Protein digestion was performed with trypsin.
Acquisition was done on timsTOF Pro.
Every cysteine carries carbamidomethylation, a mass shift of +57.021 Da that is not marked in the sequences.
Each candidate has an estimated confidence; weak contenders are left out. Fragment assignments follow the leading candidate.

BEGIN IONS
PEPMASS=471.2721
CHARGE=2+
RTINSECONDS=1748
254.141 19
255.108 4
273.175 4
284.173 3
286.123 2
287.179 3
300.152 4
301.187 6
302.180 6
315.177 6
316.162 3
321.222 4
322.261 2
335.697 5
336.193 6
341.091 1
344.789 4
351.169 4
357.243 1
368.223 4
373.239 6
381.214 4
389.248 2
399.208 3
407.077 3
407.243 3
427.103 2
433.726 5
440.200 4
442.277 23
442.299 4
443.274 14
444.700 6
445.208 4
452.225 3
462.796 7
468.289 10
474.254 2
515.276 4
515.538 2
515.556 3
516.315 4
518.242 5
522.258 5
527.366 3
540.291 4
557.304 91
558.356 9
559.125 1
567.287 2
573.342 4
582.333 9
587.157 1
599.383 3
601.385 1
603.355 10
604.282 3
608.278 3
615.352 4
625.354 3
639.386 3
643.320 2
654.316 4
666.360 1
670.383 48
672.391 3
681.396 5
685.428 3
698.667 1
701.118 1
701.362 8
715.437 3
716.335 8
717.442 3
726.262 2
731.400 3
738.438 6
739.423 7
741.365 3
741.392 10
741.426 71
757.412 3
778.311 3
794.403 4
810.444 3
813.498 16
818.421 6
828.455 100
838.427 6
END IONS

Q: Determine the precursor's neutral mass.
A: First m/z − 1.00728, then × 2: 940.530 Da.

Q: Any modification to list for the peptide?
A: Nope.

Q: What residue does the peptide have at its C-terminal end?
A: Residue: arginine (R).

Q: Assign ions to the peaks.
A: 442.277 -> y4 | 335.697 -> y6^2+ +ID | 741.426 -> y7 +A | 828.455 -> y8 +S | 557.304 -> b6 | 670.383 -> b7 +L | 368.223 -> y3-NH3 | 810.444 -> y8-H2O

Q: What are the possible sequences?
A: ISAIDGLPR, 99%

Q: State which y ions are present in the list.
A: y4, y6, y7 and y8.

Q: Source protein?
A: CRP-family transcription regulator (CCNA_01478, A0A0H3C6P7), residues 100 to 108.